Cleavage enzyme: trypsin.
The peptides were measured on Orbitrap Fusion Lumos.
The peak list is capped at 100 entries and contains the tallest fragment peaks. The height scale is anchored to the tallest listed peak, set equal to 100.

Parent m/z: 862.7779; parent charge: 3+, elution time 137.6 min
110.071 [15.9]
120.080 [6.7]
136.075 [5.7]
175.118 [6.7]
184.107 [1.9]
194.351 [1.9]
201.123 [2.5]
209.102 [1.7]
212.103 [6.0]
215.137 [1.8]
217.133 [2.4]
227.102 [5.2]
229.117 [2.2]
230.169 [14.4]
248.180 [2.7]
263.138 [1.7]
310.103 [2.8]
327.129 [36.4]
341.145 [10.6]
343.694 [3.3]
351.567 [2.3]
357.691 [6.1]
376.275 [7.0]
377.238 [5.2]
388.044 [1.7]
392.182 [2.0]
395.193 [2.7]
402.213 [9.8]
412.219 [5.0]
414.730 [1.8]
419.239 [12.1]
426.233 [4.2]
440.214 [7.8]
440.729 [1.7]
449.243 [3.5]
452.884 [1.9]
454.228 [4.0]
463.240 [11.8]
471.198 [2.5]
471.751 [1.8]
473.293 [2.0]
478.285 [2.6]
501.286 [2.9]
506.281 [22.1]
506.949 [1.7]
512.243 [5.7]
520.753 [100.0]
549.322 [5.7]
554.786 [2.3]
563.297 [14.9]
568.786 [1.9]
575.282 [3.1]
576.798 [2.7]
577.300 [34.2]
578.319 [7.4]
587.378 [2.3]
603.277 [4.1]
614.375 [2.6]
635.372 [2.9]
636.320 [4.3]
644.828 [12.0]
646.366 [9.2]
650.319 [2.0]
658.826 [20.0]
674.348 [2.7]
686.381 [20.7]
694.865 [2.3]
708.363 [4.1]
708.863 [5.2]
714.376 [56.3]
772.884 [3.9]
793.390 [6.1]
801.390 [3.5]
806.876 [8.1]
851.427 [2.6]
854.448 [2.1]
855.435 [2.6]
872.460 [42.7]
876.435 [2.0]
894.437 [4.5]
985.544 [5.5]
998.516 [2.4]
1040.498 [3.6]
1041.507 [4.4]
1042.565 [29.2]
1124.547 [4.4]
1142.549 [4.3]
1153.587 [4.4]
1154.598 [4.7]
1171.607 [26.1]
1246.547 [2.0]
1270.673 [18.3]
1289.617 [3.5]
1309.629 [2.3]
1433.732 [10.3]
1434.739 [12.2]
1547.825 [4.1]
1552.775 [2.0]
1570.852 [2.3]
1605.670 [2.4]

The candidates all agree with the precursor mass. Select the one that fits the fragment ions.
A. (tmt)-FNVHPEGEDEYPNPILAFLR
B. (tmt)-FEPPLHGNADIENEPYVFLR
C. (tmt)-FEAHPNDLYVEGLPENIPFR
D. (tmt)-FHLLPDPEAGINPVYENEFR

C fits best.

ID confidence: very strong, 99%
Ion assignments: immonium H = 110.071, immonium F = 120.080, immonium Y = 136.075, y1 = 175.118, PN-CO internal = 184.107, DL-CO internal = 201.123, AH internal = 209.102, PN internal = 212.103, PE internal = 227.102, DL internal = 229.117, intact tag = 230.169, YV internal = 263.138, PND internal = 327.129, PEN internal = 341.145, b4^2+ = 357.691, b1 = 377.238, DLY internal = 392.182, y3-NH3 = 402.213, y3 = 419.239, PNDL internal = 440.214, LPEN internal = 454.228, b6^2+ = 463.240, a2 = 478.285, b2 = 506.281, b7-NH3^2+ = 512.243, b7^2+ = 520.753, a3 = 549.322, b8-NH3^2+ = 568.786, b8^2+ = 577.300, PNDLY internal = 603.277, y5 = 646.366, b9-NH3^2+ = 650.319, b9^2+ = 658.826, a4 = 686.381, b10^2+ = 708.363, y12-NH3^2+ = 708.863, b4 = 714.376, b11^2+ = 772.884, b12^2+ = 801.390, y7-H2O = 854.448, y7-NH3 = 855.435, y7 = 872.460, y8 = 985.544, b7 = 1040.498, b7 M+1 = 1041.507, y9 = 1042.565, b8 = 1153.587, b8 M+1 = 1154.598, y10 = 1171.607, y11 = 1270.673, y12 = 1433.732, y12 M+1 = 1434.739